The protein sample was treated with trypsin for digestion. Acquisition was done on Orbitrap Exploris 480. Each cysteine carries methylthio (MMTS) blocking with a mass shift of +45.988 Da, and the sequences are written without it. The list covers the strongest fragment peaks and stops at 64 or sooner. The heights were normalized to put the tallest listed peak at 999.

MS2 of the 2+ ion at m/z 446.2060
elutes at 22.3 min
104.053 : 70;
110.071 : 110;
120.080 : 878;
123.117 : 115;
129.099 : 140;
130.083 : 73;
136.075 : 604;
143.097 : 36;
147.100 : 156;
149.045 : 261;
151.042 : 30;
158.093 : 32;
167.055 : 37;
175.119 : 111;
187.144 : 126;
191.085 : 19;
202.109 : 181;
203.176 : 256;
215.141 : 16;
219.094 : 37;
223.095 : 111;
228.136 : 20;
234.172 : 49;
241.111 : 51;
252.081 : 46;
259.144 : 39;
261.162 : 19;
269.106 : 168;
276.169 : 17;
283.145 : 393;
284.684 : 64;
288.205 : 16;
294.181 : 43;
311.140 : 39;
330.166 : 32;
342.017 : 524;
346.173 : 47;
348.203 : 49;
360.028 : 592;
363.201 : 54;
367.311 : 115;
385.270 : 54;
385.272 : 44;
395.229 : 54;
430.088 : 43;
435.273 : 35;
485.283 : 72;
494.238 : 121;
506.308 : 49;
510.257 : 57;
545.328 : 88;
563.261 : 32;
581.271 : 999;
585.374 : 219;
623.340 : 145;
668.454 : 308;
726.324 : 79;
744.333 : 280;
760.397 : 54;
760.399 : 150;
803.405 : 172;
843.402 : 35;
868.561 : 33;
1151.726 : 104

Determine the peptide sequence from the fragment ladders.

The neutral mass of the precursor (m/z 446.2060, 2+) is 890.397 Da.

From the C-terminus, the y series, with water plus one proton (19.018) as its origin:
y1 175.119: +156.101 = R
y2 276.169: +101.050 = T
y3 363.201: +87.032 = S
y4 494.238: +131.037 = M
y5 581.271: +87.033 = S
y6 744.333: +163.062 = Y
How far from the last y ion to MH+? 147.07 = F

This spectrum was matched to FYSMSTR, which has a computed mass of 890.396 Da.

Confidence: 99%
Peak identities:
| m/z | ion |
|---|---|
| 104.053 | Imm-M |
| 120.080 | Imm-F |
| 136.075 | Imm-Y |
| 158.093 | y_1-NH3+ |
| 175.119 | y_1+ |
| 259.144 | y_2-NH3+ |
| 276.169 | y_2+ |
| 283.145 | a_2+ |
| 311.140 | b_2+ |
| 346.173 | y_3-NH3+ |
| 363.201 | y_3+ |
| 494.238 | y_4+ |
| 563.261 | y_5-H2O+ |
| 581.271 | y_5+ |
| 726.324 | y_6-H2O+ |
| 744.333 | y_6+ |